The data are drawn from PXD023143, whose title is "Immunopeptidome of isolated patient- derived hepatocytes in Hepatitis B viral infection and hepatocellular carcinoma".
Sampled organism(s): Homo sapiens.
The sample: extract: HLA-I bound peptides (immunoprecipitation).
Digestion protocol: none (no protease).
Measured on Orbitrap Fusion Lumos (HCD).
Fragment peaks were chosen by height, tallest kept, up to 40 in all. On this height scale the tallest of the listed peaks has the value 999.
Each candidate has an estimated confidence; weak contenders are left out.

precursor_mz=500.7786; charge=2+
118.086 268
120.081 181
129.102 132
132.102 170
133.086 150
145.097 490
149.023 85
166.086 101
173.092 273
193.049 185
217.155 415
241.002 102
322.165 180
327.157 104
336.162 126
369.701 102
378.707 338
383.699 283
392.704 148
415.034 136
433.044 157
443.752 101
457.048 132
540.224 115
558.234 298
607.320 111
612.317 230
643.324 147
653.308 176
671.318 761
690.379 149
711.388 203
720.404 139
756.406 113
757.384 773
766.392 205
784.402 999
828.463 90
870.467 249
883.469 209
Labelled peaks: y1 at 118.09 | y2 at 217.16 | y7 at 828.46 | b2 at 173.09 | b5 at 558.23 | b6 at 671.32 | b6^2 at 336.16 | b7 at 784.40 | b7^2 at 392.70 | b8 at 883.47 | b5-H2O at 540.22 | b6-CH4SO at 607.32 | b6-H2O at 653.31 | b6-H2O^2 at 327.16 | b7-CH4SO at 720.40 | b7-H2O at 766.39 | b7-H2O^2 at 383.70 | a2 at 145.10 | a6 at 643.32 | a7 at 756.41
Hits:
1) TATM[Oxidation]HILVV, probability 0.99
Mods: oxidation on M4
Molecular formula: C44H77N11O13S
Theoretical neutral mass: 999.5423 Da
Intensity explained: 59%
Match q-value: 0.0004
Source protein: Integrator complex subunit 1 (INTS1, Q8N201)
Protein's organism: Homo sapiens
Precursor neutral mass: 999.543 Da